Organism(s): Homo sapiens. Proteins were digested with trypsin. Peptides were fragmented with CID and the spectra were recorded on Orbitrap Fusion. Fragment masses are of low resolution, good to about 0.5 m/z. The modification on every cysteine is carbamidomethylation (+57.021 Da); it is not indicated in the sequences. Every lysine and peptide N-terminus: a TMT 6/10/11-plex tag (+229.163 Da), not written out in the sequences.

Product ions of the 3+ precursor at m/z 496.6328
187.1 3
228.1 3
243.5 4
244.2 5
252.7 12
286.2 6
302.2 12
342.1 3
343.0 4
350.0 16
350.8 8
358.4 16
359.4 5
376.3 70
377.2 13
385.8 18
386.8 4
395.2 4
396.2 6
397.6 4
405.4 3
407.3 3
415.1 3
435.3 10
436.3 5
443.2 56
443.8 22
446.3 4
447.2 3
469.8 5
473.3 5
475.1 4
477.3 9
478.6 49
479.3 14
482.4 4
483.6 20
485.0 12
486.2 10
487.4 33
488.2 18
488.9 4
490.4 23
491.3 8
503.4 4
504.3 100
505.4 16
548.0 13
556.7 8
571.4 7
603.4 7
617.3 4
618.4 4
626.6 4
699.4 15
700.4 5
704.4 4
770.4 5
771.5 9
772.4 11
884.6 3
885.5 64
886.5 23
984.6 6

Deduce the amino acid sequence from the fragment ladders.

In neutral form, the 3+ precursor at m/z 496.6328 has a mass of 1486.877 Da.

The y series goes from the C-terminus, and its starting value is water plus a proton (19.018):
y1 376.3: +357.3 = K(+229.16)
y2 504.3: +128.0 = Q
y3 603.4: +99.1 = V
Last y ion to whole peptide (MH+): 884.5 = an open gap

In the b series, reading runs from the N-terminus and begins at a proton (1.007):
b 571.4: +570.4 = an open gap
b 699.4: +128.0 = Q
b 770.4: +71.0 = A
b 885.5: +115.1 = D
b 984.6: +99.1 = V
(MH+ - H2O) less the final b ion: 485.3 = possibly K(+229.16) + Q

What the steps support is [gap 570.4]QADVQK; they leave the rest open.

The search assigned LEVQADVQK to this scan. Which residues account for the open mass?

[TMT6plex]-LEV weighs 570.358, for the gap of 570.4.
Total: 1486.876 Da calculated, 1486.877 Da from the precursor.

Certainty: 0.99
Annotation: 252.7 y2^2+, 302.2 y3^2+, 358.4 y1-H2O, 359.4 y1-H2O M+1, 376.3 y1, 377.2 y1 M+1, 385.8 b5^2+, 395.2 y5^2+, 443.2 b6^2+, 487.4 y2-NH3, 504.3 y2, 505.4 y2 M+1, 548.0 b8-H2O^2+, 571.4 b3, 603.4 y3, 699.4 b4, 700.4 b4 M+1, 770.4 b5, 771.5 y5-H2O, 772.4 y5-NH3, 885.5 b6, 886.5 b6 M+1, 984.6 b7